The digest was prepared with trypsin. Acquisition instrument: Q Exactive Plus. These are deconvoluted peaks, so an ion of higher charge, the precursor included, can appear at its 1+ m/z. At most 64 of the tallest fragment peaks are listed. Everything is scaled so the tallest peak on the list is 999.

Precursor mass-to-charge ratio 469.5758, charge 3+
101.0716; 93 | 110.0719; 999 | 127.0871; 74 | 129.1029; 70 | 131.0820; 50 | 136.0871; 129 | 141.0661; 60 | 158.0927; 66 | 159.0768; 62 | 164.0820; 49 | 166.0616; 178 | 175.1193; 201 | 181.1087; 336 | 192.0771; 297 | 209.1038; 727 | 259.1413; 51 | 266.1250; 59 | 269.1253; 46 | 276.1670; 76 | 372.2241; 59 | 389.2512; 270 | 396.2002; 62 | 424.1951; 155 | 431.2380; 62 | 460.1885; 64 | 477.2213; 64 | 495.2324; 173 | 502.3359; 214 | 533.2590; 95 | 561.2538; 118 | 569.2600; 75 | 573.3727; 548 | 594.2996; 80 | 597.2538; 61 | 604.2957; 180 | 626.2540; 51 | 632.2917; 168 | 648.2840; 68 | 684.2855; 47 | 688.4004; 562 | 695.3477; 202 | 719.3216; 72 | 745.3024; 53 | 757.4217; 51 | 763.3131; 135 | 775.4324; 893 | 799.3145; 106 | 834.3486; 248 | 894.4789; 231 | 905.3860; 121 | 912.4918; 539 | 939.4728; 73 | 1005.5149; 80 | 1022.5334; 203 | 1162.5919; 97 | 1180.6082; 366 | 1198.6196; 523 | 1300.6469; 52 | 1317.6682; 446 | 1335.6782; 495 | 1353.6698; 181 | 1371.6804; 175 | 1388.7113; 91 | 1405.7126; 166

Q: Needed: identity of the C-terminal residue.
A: Arginine (R)

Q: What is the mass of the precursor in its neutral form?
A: In daltons, 1405.706, from (m/z − 1.00728) × 3.

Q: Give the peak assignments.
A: 175.1193 [y1], 276.1670 [y2], 389.2512 [y3], 502.3359 [y4], 573.3727 [y5], 688.4004 [y6], 775.4324 [y7], 912.4918 [y8], 1198.6196 [y11], 1335.6782 [y12], 209.1038 [b2], 266.1250 [b3], 495.2324 [b5], 632.2917 [b6], 719.3216 [b7], 834.3486 [b8], 905.3860 [b9], 158.0927 [y1-NH3], 259.1413 [y2-NH3], 372.2241 [y3-NH3], 757.4217 [y7-H2O], 894.4789 [y8-H2O], 1022.5334 [y9-H2O], 1180.6082 [y11-H2O], 1317.6682 [y12-H2O], 477.2213 [b5-H2O], 181.1087 [a2], 604.2957 [a6], 131.0820 [internal GT-CO], 141.0661 [internal GT-H2O], 159.0768 [internal GT], 424.1951 [internal HGTQ], 101.0716 [imm. Q], 110.0719 [imm. H]

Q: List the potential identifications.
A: AHGTQHSDAILTR [99%]